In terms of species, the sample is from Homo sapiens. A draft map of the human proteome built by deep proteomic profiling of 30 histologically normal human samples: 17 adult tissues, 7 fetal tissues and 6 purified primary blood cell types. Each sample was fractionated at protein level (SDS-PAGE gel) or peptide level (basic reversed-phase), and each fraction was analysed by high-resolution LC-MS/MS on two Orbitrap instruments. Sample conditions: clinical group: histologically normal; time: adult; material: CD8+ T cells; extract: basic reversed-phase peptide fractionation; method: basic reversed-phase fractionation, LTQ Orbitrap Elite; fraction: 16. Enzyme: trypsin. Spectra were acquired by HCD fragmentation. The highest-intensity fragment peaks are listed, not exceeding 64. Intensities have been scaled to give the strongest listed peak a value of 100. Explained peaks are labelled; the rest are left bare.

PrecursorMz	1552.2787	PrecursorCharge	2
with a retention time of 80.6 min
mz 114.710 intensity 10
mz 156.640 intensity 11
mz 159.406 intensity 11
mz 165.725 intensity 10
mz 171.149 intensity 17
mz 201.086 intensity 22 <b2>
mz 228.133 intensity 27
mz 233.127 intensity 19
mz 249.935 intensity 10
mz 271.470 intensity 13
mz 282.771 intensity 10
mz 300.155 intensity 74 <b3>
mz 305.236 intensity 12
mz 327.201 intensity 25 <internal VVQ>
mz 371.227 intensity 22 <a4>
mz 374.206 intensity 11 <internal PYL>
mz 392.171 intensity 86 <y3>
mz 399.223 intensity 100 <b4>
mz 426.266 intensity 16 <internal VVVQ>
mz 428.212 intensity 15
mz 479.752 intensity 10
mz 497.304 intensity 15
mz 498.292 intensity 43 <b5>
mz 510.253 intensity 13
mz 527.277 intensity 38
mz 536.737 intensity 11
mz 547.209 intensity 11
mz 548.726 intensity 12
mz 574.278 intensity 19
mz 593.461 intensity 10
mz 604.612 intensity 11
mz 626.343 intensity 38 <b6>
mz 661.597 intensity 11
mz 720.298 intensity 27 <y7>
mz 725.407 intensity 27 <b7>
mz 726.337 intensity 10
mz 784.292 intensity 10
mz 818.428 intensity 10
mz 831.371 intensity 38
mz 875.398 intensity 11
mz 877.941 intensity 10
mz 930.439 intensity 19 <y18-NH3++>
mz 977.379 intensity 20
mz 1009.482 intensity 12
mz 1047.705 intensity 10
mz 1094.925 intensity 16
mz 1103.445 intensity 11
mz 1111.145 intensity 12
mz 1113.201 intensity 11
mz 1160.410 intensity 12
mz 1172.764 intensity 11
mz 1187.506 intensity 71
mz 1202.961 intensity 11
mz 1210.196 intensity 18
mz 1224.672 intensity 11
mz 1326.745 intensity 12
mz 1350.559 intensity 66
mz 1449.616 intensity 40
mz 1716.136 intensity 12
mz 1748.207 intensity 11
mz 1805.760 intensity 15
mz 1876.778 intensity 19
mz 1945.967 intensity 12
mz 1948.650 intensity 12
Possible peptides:
1) AEVVVQVPYLEAGEAVVYPLQEAAADGC(+57.02)R [90%]
PTMs: carbamidomethylation on C28
Formula: C137H215N35O45S
Calculated mass: 3102.5332 Da
Precursor mass error: +3.1 ppm
Intensity explained: 38%
Bond coverage: 8 of 28
Taxon: Homo sapiens
Precursor neutral mass: 3102.543 Da
Order not shown by the fragments: A1-E2, P8-E22, A23-D26, G27-R29